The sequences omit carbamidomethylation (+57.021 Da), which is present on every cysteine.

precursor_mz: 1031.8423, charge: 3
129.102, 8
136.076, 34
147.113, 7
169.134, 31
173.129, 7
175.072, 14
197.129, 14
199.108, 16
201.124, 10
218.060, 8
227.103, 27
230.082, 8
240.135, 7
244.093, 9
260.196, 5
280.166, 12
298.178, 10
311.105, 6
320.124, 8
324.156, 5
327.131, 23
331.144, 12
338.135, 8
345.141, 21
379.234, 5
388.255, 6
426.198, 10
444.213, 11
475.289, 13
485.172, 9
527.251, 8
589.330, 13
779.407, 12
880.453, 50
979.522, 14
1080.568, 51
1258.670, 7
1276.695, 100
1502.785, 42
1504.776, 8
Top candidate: unknown
Measured neutral mass: 3092.505 Da

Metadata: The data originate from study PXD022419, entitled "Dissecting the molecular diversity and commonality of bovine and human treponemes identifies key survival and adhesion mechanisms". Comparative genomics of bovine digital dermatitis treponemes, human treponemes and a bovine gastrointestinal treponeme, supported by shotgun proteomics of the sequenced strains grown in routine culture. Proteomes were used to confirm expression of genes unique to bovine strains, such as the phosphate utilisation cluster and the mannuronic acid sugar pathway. Recorded for this sample: organism: Treponema sp. T19; material: cell pellet. Proteins were cut into peptides with trypsin. The peptides were measured on Q Exactive.